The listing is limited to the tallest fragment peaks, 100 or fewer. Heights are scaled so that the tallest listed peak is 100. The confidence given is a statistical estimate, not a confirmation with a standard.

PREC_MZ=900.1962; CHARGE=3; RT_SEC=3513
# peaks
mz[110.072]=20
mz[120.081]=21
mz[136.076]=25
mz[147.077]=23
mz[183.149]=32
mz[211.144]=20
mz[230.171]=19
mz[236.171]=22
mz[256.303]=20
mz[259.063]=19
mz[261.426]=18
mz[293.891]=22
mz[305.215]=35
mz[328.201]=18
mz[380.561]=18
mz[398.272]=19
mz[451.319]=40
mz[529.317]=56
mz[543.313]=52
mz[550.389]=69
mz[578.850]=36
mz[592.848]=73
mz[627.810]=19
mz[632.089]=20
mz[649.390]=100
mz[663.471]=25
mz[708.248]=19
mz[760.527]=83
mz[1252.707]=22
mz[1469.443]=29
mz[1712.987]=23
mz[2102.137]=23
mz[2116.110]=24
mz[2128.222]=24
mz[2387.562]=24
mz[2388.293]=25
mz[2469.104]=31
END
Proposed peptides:
  (tmtpro)-RVPAGNWVLIEGVDQPIVK(tmtpro) 90%
Modifications: a TMTpro tag on the N-terminus and a TMTpro tag on K19; Molecular formula: C112[13C]14H206N28[15N]4O32; Calculated mass: 2697.5827 Da; Share of listed intensity explained: 41%; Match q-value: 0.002; From protein: 116 kDa U5 small nuclear ribonucleoprotein component (EFTUD2, Q15029); Residues: 543-561; Neutral mass: 2697.567 Da; Peptide ends: one end was not made by the enzyme; Order not shown by the fragments: R1-W7, I10-Q15
Fragment assignments:
ion	m/z
whole tag	305.215
y1	451.319
b7++	543.313
y2	550.389
b8++	592.848
b9++	649.390
y3	663.471
y4	760.527

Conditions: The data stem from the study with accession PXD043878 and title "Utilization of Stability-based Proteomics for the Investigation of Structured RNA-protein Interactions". The sample material stems from Homo sapiens. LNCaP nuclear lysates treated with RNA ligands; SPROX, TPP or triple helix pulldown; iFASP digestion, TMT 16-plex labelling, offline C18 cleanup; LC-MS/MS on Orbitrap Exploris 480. Conditions of this sample: strain: LNCaP; material: nuclear lysate. The digesting enzyme was trypsin. Fragment spectra were generated by HCD and measured on Orbitrap Exploris 480.